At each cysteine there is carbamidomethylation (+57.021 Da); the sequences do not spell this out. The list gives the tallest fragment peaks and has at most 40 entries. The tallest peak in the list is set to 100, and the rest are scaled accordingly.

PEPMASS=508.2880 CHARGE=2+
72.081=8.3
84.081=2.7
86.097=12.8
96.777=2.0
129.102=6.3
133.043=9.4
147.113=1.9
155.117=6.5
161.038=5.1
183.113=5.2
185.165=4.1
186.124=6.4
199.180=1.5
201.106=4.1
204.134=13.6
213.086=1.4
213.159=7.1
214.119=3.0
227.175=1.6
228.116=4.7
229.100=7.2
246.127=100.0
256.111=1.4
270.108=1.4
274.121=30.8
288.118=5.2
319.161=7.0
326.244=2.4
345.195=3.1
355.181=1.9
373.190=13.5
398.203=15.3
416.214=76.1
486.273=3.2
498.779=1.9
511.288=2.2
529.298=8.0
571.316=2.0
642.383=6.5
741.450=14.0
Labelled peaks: 72.081: imm. V, 84.081: imm. K-NH3, 129.102: y1-H2O, 147.113: y1, 186.124: b2, 204.134: y2, 319.161: y3
Call: KGVKFHDGK
Reliability: strong
Modified residues: none | Elemental formula: C46H74N14O12 | Theoretical neutral mass: 1014.5611 Da | Mass error: +0.4 ppm | Intensity explained: 11% | Bonds covered: 4 of 8 | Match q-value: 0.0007 | Taxon: Bacillus subtilis | Measured neutral mass: 1014.561 Da | Order not fixed by the main ion series: K1-G2, V3-H6

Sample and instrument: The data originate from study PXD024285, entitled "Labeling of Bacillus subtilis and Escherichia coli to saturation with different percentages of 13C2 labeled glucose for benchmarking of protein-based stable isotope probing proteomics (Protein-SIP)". Organisms in this study: Escherichia coli and Bacillus subtilis subsp. subtilis 6051-HGW. Benchmark for protein-based stable isotope probing: Escherichia coli and Bacillus subtilis pure cultures were grown to saturation labeling with glucose in which 0 to 10% was replaced by single-carbon labeled 13C2 glucose (eight levels, triplicate cultures). Proteomes were measured to test algorithms estimating 13C content of peptides. The sample: strain: ATCC 6051; material: cells; medium: Bacillus minimal medium with glucose; treatment: glucose-2-13C labeling; dose: 0% 13C2 glucose (natural abundance). The proteins were cleaved with trypsin. Acquired on Q Exactive Plus with HCD.